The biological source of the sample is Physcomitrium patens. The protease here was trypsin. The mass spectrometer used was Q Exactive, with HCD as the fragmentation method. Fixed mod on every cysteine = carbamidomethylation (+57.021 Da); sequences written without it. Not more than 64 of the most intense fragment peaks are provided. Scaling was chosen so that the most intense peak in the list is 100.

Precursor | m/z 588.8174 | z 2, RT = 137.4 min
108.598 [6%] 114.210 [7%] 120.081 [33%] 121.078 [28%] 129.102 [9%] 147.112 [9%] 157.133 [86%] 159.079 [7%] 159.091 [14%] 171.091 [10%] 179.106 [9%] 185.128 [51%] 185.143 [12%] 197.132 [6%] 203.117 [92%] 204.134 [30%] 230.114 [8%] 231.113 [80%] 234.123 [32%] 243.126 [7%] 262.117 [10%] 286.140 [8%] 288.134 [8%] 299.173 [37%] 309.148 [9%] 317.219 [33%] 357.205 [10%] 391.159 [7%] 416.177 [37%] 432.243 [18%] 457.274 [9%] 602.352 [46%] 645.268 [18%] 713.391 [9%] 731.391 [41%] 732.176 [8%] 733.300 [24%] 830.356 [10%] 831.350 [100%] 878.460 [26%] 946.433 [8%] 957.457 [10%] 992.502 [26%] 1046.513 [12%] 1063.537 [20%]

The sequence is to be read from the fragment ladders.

Precursor (2+) at m/z 588.8174: neutral mass 1175.620 Da.

y ladder (C-terminus first), start = water + proton (19.018):
y1 147.112: +128.094 = K
y2 204.134: +57.022 = G
y3 317.219: +113.085 = L/I
y4 432.243: +115.024 = D
y6 602.352: +170.109 = tentatively A + V, or G + L/I, order unknown
y7 731.391: +129.039 = E
y8 878.460: +147.069 = F
y9 992.502: +114.042 = N
y10 1063.537: +71.035 = A
From: last y ion; to: whole peptide (MH+); difference: 113.09 = L/I

b ions in order from the N-terminus, measured from a proton (1.007):
b2 185.128: +184.121 = tentatively A + L/I, order unknown
b3 299.173: +114.045 = N

That gives LANFE{170.109}DLGK; these steps do not settle the rest. Mass does not tell L from I, so L stands for either.

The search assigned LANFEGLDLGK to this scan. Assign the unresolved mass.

- GL: calculated 170.106, observed 170.109
The whole peptide comes to 1175.619 Da, against 1175.620 measured.

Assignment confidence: secure, 99%
Ion assignments: 157.13 is a2 | 185.13 is b2 | 602.35 is y6 | 731.39 is y7 | 299.17 is b3 | 120.08 is Imm-F | 317.22 is y3 | 234.12 is NF-CO internal | 204.13 is y2 | 878.46 is y8 | 992.50 is y9 | 1063.54 is y10 | 432.24 is y4 | 1046.51 is y10-NH3 | 262.12 is NF internal | 147.11 is y1 | 129.10 is y1-H2O | 713.39 is y7-H2O | 286.14 is GLD internal | 391.16 is NFE internal